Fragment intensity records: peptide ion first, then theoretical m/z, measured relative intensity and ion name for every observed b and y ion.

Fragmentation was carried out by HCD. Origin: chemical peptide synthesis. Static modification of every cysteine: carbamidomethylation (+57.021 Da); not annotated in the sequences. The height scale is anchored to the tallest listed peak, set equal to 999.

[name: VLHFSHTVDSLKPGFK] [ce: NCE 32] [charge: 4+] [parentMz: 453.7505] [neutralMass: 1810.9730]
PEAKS
147.11/130 <y1>
213.16/80 <b2>
224.63/250 <y4 2+>
294.18/150 <y2>
350.22/120 <b3>
351.20/190 <y3>
361.19/50 <b6 2+>
388.74/80 <y7 2+>
410.23/20 <y11 3+>
411.72/90 <b7 2+>
439.24/20 <y12 3+>
446.25/50 <y8 2+>
448.26/999 <y4>
461.25/30 <b8 2+>
488.26/30 <y13 3+>
495.78/30 <y9 2+>
497.29/20 <b4>
518.76/110 <b9 2+>
533.95/150 <y14 3+>
546.31/40 <y10 2+>
562.28/80 <b10 2+>
571.64/20 <y15 3+>
576.35/130 <y5>
584.32/30 <b5>
614.84/40 <y11 2+>
658.35/40 <y12 2+>
689.43/30 <y6>
721.38/20 <b6>
731.89/50 <y13 2+>
776.47/90 <y7>
822.43/20 <b7>
891.49/200 <y8>
990.56/50 <y9>
1036.52/20 <b9>
1091.61/30 <y10>
1123.55/20 <b10>

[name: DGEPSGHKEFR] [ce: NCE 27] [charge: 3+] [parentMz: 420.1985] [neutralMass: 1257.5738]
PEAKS
173.06/130 <b2>
175.12/40 <y1>
302.10/50 <b3>
322.19/20 <y2>
358.70/40 <y5 2+>
387.21/80 <y6 2+>
430.72/160 <y7 2+>
451.23/40 <y3>
479.25/999 <y8 2+>
543.77/40 <y9 2+>
572.28/60 <y10 2+>
579.32/80 <y4>
773.41/50 <y6>
860.44/30 <y7>

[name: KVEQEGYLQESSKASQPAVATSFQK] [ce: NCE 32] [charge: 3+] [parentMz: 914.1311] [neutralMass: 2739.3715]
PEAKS
147.11/80 <y1>
228.17/70 <b2>
275.17/90 <y2>
341.18/30 <y6 2+>
357.21/70 <b3>
422.24/120 <y3>
474.25/30 <b8 2+>
474.76/50 <y9 2+>
509.27/200 <y4>
538.27/30 <b9 2+>
582.31/10 <y11 2+>
602.80/30 <b10 2+>
610.32/170 <y5>
614.31/90 <b5>
646.31/20 <b11 2+>
671.34/60 <b6>
681.36/290 <y6>
681.87/40 <y13 2+>
725.39/30 <y14 2+>
768.90/30 <y15 2+>
789.39/160 <b14 2+>
832.91/60 <b15 2+>
833.43/110 <y16 2+>
834.40/170 <b7>
851.46/60 <y8>
896.94/190 <b16 2+>
897.46/230 <y17 2+>
945.47/40 <b17 2+>
947.48/200 <b8>
948.51/999 <y9>
954.00/60 <y18 2+>
980.98/80 <b18 2+>
1030.52/60 <b19 2+>
1035.53/20 <y19 2+>
1064.04/70 <y20 2+>
1066.04/30 <b20 2+>
1075.54/130 <b9>
1076.57/120 <y10>
1116.56/10 <b21 2+>
1128.56/60 <y21 2+>
1163.61/250 <y11>
1192.59/30 <y22 2+>
1204.58/110 <b10>
1233.61/10 <b23 2+>
1234.64/200 <y12>
1257.11/100 <y23 2+>
1291.62/70 <b11>
1297.64/20 <b24 2+>
1306.65/50 <y24 2+>
1362.74/50 <y13>
1378.65/80 <b12>
1449.77/30 <y14>
1506.74/20 <b13>
1536.80/30 <y15>
1577.78/10 <b14>
1665.84/30 <y16>
1792.87/20 <b16>
1793.90/20 <y17>